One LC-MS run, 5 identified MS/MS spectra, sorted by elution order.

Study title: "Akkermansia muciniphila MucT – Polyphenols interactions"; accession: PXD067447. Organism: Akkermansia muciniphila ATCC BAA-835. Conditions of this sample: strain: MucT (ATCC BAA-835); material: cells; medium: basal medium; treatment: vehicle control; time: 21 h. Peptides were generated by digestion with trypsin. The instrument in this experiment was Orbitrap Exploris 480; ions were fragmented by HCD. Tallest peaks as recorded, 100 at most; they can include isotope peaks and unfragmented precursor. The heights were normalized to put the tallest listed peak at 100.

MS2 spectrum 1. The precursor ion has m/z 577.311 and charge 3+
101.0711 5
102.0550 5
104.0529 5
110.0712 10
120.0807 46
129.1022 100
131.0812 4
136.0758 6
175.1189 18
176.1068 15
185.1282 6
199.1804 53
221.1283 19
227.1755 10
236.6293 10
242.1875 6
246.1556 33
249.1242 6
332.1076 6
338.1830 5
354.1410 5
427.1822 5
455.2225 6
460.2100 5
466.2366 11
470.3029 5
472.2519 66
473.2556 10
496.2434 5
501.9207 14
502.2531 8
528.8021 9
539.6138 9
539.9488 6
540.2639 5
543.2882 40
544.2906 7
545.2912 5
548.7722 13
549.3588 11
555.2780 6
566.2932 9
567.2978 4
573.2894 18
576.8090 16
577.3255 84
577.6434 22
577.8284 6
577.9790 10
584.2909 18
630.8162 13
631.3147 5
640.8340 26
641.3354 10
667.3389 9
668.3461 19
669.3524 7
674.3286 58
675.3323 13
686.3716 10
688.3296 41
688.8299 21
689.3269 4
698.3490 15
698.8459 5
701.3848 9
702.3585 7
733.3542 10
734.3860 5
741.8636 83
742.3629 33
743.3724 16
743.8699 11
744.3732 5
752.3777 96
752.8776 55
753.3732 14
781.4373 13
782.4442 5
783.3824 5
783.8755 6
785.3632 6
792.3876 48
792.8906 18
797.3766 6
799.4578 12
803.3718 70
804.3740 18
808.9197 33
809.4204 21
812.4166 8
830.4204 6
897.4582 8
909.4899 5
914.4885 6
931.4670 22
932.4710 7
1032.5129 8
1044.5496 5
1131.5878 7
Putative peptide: LLKDESLKEMAPEAR (99%)
Bond coverage: 13 of 14
Protein match: Tetratricopeptide TPR_2 repeat protein (Amuc_1240, B2URI0)
Species: Akkermansia muciniphila
Precursor neutral mass: 1728.911 Da
Peak assignments: E immonium = 102.06, M immonium = 104.05, y1 = 175.12, a2 = 199.18, b2 = 227.18, y4^2+ = 236.63, int(LK) = 242.19, y2 = 246.16, int(DES) = 332.11, y4-NH3 = 455.22, y8^2+ = 466.24, y4 = 472.25, y4 iso1 = 473.26, y13^3+ = 501.92, y13^3+ iso1 = 502.25, b9^2+ = 528.80, y14^3+ = 539.61, y14^3+ iso1 = 539.95, y5 = 543.29, y5 iso1 = 544.29, y5 iso2 = 545.29, y10^2+ = 566.29, y11^2+ = 630.82, y11^2+ iso1 = 631.31, y6 = 674.33, y6 iso1 = 675.33, b6 = 686.37, y12^2+ = 688.33, y12^2+ iso1 = 688.83, y12^2+ iso2 = 689.33, y13^2+ = 752.38, y13^2+ iso1 = 752.88, y13^2+ iso2 = 753.37, y7-H2O = 785.36, b7 = 799.46, y7 = 803.37, y7 iso1 = 804.37, y14^2+ = 808.92, y14^2+ iso1 = 809.42, y8 = 931.47, y8 iso1 = 932.47, y9 = 1044.55, y10 = 1131.59

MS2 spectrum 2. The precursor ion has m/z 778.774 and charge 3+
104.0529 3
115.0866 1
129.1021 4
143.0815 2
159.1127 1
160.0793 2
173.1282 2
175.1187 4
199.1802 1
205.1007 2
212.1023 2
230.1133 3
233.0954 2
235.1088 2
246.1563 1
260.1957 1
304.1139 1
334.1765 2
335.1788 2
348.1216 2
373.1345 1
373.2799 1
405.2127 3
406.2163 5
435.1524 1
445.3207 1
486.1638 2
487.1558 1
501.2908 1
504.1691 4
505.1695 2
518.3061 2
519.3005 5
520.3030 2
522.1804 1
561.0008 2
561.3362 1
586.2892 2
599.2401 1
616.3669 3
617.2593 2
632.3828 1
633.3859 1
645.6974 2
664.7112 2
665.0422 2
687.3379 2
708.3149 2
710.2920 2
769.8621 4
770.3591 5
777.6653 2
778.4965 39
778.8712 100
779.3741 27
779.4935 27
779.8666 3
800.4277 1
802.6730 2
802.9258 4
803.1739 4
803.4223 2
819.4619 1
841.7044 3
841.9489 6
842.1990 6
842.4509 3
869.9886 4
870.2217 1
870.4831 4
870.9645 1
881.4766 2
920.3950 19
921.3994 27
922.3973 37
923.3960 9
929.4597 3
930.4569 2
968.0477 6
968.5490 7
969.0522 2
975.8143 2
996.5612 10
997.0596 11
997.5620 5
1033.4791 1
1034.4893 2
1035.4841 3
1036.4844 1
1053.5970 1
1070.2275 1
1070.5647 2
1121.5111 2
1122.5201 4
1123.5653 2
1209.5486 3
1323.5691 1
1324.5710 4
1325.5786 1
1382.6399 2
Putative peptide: AASIGPVTTATLKELGHAPSITAK (90%)
Bond coverage: 8 of 23
Protein match: uroporphyrinogen-III C-methyltransferase (Amuc_0896, B2UQJ4)
Species: Akkermansia muciniphila
Precursor neutral mass: 2333.300 Da
Peak assignments: a2 = 115.09, y1-H2O = 129.10, b2 = 143.08, b3-H2O = 212.10, b3 = 230.11, y6 = 616.37, y16^2+ = 819.46, y17^2+ = 869.99, y17^2+ iso1 = 870.48, y9 = 881.48, y19^2+ = 968.05, y19^2+ iso1 = 968.55, y19^2+ iso2 = 969.05, y20^2+ = 996.56, y20^2+ iso1 = 997.06, y20^2+ iso2 = 997.56
Likely also present: MTDSSIPDMMAEAR, 2+, precursor 777.83. Ions: y1 = 175.12, b2 = 233.10, y2 = 246.16, b3 = 348.12, b4 = 435.15, y6 = 708.31, y8 = 920.40, y9 = 1033.48

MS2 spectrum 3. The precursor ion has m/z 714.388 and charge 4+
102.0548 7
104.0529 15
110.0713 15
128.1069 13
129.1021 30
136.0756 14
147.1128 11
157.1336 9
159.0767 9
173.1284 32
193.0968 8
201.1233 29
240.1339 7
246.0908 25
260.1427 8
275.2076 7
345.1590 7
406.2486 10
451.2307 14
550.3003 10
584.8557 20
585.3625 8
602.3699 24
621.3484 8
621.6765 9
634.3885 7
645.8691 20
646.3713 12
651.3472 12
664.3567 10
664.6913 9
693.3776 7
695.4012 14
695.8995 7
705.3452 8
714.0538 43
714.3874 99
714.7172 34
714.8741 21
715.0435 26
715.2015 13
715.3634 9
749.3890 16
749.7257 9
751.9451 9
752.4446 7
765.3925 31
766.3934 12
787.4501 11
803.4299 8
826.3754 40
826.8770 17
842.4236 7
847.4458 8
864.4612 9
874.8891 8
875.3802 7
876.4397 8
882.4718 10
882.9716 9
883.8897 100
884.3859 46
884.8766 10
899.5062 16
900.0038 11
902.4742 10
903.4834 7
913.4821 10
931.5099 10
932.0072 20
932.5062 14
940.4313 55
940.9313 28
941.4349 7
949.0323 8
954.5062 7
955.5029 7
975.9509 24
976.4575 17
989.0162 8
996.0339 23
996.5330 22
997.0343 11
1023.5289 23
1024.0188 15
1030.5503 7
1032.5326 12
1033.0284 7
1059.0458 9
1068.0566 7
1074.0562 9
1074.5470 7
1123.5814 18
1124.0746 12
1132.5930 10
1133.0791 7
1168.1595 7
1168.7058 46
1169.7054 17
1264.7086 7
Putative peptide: AAVKSRLEQLGHVLTEEEVNTVFER (90%)
Bond coverage: 9 of 24
Protein match: 2-isopropylmalate synthase (leuA, B2ULC1)
Species: Akkermansia muciniphila
Precursor neutral mass: 2853.523 Da
Peak assignments: E immonium = 102.05, H immonium = 110.07, y3 = 451.23, y4 = 550.30, b17^3+ = 621.35, b12^2+ = 645.87, b12^2+ iso1 = 646.37, y5 = 651.35, b18^3+ = 664.36, b18^3+ iso1 = 664.69, b13^2+ = 695.40, b13^2+ iso1 = 695.90, precursor^4+ = 714.39, b14^2+ = 751.95, b14^2+ iso1 = 752.44, y6 = 765.39, y6 iso1 = 766.39, y14-H2O^2+ = 842.42, y7 = 864.46, b17^2+ = 931.51, b17^2+ iso1 = 932.01, b17^2+ iso2 = 932.51, b18^2+ = 996.03, b18^2+ iso1 = 996.53, b18^2+ iso2 = 997.03

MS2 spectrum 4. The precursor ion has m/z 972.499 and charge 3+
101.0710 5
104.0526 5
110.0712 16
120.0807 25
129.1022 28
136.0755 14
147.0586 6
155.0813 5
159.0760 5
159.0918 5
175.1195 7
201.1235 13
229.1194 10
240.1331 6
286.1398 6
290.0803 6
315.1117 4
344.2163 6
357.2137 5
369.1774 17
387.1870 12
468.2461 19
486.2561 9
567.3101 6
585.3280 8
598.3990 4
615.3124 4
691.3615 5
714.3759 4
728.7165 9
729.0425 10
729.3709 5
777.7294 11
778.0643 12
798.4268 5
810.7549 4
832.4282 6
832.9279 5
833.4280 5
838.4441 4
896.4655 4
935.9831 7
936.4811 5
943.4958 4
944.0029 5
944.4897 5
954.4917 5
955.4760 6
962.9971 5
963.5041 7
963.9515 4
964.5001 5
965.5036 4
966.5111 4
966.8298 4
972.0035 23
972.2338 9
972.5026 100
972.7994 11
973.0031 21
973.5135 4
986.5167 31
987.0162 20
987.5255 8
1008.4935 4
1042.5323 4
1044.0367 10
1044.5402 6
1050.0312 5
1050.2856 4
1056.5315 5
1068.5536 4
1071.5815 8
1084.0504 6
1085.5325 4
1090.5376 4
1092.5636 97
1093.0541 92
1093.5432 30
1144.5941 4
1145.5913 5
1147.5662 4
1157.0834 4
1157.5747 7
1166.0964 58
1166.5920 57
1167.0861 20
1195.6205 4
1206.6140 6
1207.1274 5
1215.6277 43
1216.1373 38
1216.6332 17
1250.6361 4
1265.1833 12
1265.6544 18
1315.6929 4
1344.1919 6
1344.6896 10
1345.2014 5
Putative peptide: DIGTVVFPDTPFKYFVTASEEVRAAR (90%)
Bond coverage: 10 of 25
Protein match: Cytidylate kinase (cmk, B2UPF4)
Species: Akkermansia muciniphila
Precursor neutral mass: 2914.475 Da
Peak assignments: F immonium = 120.08, Y immonium = 136.08, int(GT) = 159.08, y1 = 175.12, a2 = 201.12, b2 = 229.12, b3 = 286.14, int(GTVV) = 357.21, b4-H2O = 369.18, b4 = 387.19, b5-H2O = 468.25, b5 = 486.26, b6-H2O = 567.31, b6 = 585.33, b7-H2O = 714.38, y24^3+ = 896.47, y16^2+ = 935.98, y16^2+ iso1 = 936.48, b9 = 944.49, b17-H2O^2+ = 955.48, precursor-H2O^3+ = 966.51, precursor-NH3^3+ = 966.83, precursor^3+ = 972.50, y17^2+ = 986.52, y17^2+ iso1 = 987.02, y17^2+ iso2 = 987.53, y18^2+ = 1044.04, y18^2+ iso1 = 1044.54, y19-NH3^2+ = 1084.05, y19^2+ = 1092.56, y20-H2O^2+ = 1157.08, y20-NH3^2+ = 1157.57, y20^2+ = 1166.10, y20^2+ iso1 = 1166.59, y20^2+ iso2 = 1167.09, y21^2+ = 1215.63, y21^2+ iso1 = 1216.14, y21^2+ iso2 = 1216.63, y22^2+ = 1265.18, y23^2+ = 1315.69, y24^2+ = 1344.19, y24^2+ iso1 = 1344.69, y24^2+ iso2 = 1345.20

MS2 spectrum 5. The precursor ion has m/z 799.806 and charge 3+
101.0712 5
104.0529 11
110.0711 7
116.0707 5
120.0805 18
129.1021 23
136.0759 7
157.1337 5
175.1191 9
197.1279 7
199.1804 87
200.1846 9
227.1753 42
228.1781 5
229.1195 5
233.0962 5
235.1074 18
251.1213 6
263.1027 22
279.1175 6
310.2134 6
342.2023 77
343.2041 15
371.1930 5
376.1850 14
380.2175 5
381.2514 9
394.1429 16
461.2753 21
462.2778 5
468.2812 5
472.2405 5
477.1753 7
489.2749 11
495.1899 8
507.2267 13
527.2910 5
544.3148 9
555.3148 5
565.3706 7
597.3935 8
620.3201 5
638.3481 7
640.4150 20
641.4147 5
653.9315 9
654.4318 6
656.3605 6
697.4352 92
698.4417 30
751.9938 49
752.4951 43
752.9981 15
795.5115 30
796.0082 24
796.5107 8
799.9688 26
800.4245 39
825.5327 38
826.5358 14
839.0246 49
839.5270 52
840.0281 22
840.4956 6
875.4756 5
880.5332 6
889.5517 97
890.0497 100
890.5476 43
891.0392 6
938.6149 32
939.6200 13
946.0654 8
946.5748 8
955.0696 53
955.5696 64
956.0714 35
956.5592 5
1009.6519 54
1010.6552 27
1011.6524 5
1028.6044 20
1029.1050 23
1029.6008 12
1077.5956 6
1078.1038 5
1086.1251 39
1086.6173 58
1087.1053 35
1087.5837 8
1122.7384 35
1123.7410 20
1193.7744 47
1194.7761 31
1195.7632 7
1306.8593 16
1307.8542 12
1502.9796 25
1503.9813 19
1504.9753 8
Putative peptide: LLDFMTSSPVIAIALKGPGVIVR (99%)
Bond coverage: 16 of 22
Protein match: nucleoside-diphosphate kinase (Amuc_1580, B2ULL3)
Species: Akkermansia muciniphila
Precursor neutral mass: 2396.396 Da
Peak assignments: M immonium = 104.05, F immonium = 120.08, y1 = 175.12, int(PV) = 197.13, a2 = 199.18, a2 iso1 = 200.18, b2 = 227.18, b2 iso1 = 228.18, int(LD) = 229.12, int(MT) = 233.10, int(DF-CO) = 235.11, int(FM-CO) = 251.12, int(DF) = 263.10, int(FM) = 279.12, int(PVI) = 310.21, b3 = 342.20, b3 iso1 = 343.20, int(SSPV) = 371.19, int(LDF) = 376.19, int(PVIA) = 381.25, int(DFM) = 394.14, a4 = 461.28, a4 iso1 = 462.28, b4 = 489.27, int(DFMT) = 495.19, int(LDFM) = 507.23, int(PVIAIA) = 565.37, y12^2+ = 597.39, y6 = 640.42, y6 iso1 = 641.41, y13^2+ = 653.93, y13^2+ iso1 = 654.43, y7 = 697.44, y7 iso1 = 698.44, y15^2+ = 751.99, y15^2+ iso1 = 752.50, y15^2+ iso2 = 753.00, y16^2+ = 795.51, y16^2+ iso1 = 796.01, y16^2+ iso2 = 796.51, y8 = 825.53, y8 iso1 = 826.54, y17^2+ = 839.02, y17^2+ iso1 = 839.53, y17^2+ iso2 = 840.03, y18^2+ = 889.55, y18^2+ iso1 = 890.05, y18^2+ iso2 = 890.55, y9 = 938.61, y9 iso1 = 939.62, y19-H2O^2+ = 946.07, y19-H2O^2+ iso1 = 946.57, y19^2+ = 955.07, y19^2+ iso1 = 955.57, y19^2+ iso2 = 956.07, y10 = 1009.65, y10 iso1 = 1010.66, y10 iso2 = 1011.65, y20^2+ = 1028.60, y20^2+ iso1 = 1029.11, y20^2+ iso2 = 1029.60, y21-NH3^2+ = 1077.60, y21-NH3^2+ iso1 = 1078.10, y21^2+ = 1086.13, y21^2+ iso1 = 1086.62, y11 = 1122.74, y11 iso1 = 1123.74, y12 = 1193.77, y12 iso1 = 1194.78, y13 = 1306.86, y13 iso1 = 1307.85, y15 = 1502.98, y15 iso1 = 1503.98, y15 iso2 = 1504.98